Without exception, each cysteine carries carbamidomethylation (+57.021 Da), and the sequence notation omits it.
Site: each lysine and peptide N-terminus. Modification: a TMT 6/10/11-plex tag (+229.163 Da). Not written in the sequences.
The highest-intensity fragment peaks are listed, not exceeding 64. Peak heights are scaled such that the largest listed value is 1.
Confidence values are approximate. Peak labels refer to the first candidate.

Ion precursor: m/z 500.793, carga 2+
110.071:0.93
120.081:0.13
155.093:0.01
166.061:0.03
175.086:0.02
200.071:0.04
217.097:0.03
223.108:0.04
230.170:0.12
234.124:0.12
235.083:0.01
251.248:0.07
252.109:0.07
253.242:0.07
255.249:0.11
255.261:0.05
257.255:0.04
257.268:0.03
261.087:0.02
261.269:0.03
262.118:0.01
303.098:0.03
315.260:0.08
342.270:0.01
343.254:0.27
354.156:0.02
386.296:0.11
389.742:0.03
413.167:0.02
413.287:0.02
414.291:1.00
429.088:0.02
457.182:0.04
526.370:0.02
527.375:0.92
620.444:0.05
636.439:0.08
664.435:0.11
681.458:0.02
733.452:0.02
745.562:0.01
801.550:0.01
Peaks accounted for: 414.291 b2 | 110.071 imm. H | 527.375 b3 | 343.254 b1 | 120.081 imm. F | 234.124 int(NF-CO) | 230.170 tag ion | 386.296 a2 | 664.435 b4 | 315.260 a1 | 636.439 a4 | 252.109 int(HN) | 223.108 y2 | 457.182 y4-NH3 | 389.742 b5++ | 262.118 int(NF)
Shortlist:
* LAIHNFG: fairly high, 90%
Mods: only the fixed ones
Formula: C44[13C]4H74N11[15N]O11
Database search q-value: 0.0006
From protein: Nuclear transport factor 2 (A0A3Q2CHV6)
Location: 121-127
Organism: Cyprinodon variegatus
Order not shown by the fragments: F6-G7

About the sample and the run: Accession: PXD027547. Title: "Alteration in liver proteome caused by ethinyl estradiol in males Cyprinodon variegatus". Source species: Cyprinodon variegatus. Experimental condition: run type: fraction series; material: liver; sex: male; TMT mix: 5 ethinyl estradiol 100 ng/L pools and 5 solvent control (DMSO) pools; time: 7 days exposure. Proteolysis was carried out with trypsin. MS/MS acquired on LTQ Orbitrap Elite.